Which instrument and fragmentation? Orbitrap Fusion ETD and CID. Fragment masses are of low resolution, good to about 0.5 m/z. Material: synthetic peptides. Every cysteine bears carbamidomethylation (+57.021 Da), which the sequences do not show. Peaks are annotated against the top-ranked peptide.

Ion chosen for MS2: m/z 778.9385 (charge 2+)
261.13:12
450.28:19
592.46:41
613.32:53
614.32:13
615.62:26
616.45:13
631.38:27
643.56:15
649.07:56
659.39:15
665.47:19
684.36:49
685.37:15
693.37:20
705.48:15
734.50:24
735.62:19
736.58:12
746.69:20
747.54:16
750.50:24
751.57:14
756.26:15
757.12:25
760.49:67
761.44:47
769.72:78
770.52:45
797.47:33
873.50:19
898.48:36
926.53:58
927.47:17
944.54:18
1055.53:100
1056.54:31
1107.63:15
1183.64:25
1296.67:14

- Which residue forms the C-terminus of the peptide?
  Arginine (R)

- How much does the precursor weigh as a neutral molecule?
  The calculation (m/z − 1.00728) × 2 returns 1555.862 Da.

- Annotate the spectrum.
  450.28 y3 +FQR | 613.32 y4 +Y | 684.36 y5 +A | 797.47 y6 +L | 926.53 y7 +E | 1055.53 y8 +E | 1183.64 y9 +K | 592.46 y9^2+ | 1296.67 y10 +L | 649.07 y10^2+ | 705.48 y11^2+ +L | 261.13 b2 +FL | 631.38 b5 +LKE | 760.49 b6 +E | 873.50 b7 +L | 944.54 b8 +A | 1107.63 b9 +Y | 769.72 prec-18^2+ | 685.37 y5 iso1 | 927.47 y7 iso1 | 1056.54 y8 iso1

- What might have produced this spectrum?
  FLLKEELAYFQR, 0.90

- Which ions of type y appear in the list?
  y3, y4, y5, y6, y7, y8, y9, y10 and y11.